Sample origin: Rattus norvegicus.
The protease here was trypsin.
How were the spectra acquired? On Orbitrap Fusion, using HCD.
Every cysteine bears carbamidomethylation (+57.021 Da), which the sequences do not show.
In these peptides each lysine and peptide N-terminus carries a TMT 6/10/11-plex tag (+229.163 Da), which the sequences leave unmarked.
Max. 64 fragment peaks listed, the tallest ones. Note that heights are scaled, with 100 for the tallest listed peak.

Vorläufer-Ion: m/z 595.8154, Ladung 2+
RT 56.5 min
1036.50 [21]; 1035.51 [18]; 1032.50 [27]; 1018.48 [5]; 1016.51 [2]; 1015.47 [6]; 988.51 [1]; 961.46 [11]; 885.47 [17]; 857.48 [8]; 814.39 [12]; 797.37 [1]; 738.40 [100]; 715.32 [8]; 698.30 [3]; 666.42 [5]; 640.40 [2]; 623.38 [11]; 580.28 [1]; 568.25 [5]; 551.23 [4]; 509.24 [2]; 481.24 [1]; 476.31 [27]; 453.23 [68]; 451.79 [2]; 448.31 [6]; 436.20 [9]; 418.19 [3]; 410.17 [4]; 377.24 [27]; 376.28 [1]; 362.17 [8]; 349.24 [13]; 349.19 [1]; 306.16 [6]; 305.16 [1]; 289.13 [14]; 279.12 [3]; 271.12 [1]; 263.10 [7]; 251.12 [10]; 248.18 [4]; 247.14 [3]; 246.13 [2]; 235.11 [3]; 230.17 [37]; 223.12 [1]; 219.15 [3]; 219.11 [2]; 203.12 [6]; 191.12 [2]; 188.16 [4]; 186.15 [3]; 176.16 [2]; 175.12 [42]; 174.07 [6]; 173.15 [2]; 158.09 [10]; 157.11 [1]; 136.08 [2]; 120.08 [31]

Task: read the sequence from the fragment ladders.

The neutral mass calculated from the precursor m/z 595.8154 and charge 2+ is 1189.616 Da.

y ions read from the C-terminal end; the starting point is water plus a proton (19.018):
y1 175.12: +156.10 = R
y2 306.16: +131.04 = M
y3 453.23: +147.07 = F
y4 568.25: +115.02 = D
y5 715.32: +147.07 = F
y6 814.39: +99.07 = V
Delta (MH+ - last y): 376.23 = F with the terminal +229.16

b ladder (N-terminus first), start = proton (1.007):
b1 377.24: +376.23 = F with the terminal +229.16
b2 476.31: +99.07 = V
b3 623.38: +147.07 = F
b4 738.40: +115.02 = D
b5 885.47: +147.07 = F
b6 1016.51: +131.04 = M
From the end of the b ladder to the whole peptide (MH+, less water): 156.10 = R

matched_peptide = FVFDFMR; calculated_mass = 1189.616 Da.

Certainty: 99%
Matched peaks: b4+ 738.40, y3+ 453.23, y1+ 175.12, cleaved tag 230.17, imm F 120.08, b1+ 377.24, b2+ 476.31, b5+ 885.47, y2-NH3+ 289.13, a1+ 349.24, y6+ 814.39, b3+ 623.38, y1-NH3+ 158.09, int FM-CO 251.12, y3-NH3+ 436.20, y5+ 715.32, int VFD 362.17, a5+ 857.48, int FD 263.10, a2+ 448.31, y2+ 306.16, y4+ 568.25, int FDF 410.17, y4-NH3+ 551.23, int VF-CO 219.15, int FD-CO 235.11, int FM 279.12, y5-NH3+ 698.30, int VF 247.14, int VFDF 509.24, b6+ 1016.51, y6-NH3+ 797.37, y1-H2O+ 157.11, a6+ 988.51